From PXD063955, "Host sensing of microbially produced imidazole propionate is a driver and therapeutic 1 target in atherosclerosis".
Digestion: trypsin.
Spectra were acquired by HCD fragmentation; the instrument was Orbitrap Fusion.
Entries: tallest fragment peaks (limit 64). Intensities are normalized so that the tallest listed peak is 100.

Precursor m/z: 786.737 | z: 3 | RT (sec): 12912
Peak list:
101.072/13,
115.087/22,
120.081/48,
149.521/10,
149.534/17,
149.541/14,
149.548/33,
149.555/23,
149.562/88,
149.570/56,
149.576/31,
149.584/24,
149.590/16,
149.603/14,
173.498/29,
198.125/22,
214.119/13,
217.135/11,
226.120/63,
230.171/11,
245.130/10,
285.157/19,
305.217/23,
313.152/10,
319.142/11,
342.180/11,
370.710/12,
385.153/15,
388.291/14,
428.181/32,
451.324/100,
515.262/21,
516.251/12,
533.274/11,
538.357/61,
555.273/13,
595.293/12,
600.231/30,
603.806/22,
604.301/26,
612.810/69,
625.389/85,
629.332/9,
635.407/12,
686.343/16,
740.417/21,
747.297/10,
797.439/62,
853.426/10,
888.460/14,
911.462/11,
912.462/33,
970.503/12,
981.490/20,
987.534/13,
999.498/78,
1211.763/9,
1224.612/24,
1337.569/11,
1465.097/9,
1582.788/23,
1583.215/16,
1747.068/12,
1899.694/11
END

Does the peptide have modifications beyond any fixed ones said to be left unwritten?
Yes, a TMTpro tag on K19.

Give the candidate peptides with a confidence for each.
#1 IGNFTIQNVFPQSDGDSSK[TMTpro] [0.99]

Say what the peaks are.
101.072: Imm-Q; 120.081: Imm-F; 198.125: internal-PQ-CO; 214.119: internal-NV; 217.135: internal-FP-CO; 226.120: internal-PQ; 245.130: internal-FP; 285.157: b3; 305.217: intact tag; 313.152: internal-PQS; 319.142: internal-GNF; 342.180: internal-QNV; 370.710: y4^2; 428.181: internal-PQSD; 451.324: y1; 515.262: b5-H2O; 516.251: b5-NH3; 533.274: b5; 538.357: y2; 555.273: y8-H2O^2; 600.231: internal-PQSDGD; 603.806: y9-H2O^2; 604.301: y9-NH3^2; 612.810: y9^2; 625.389: y3; 629.332: b6-NH3; 686.343: y10^2; 740.417: y4; 797.439: y5; 888.460: b8; 912.462: y6; 970.503: b9-NH3; 981.490: y7-H2O; 987.534: b9; 999.498: y7; 1224.612: y9

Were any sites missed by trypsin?
Count: 0.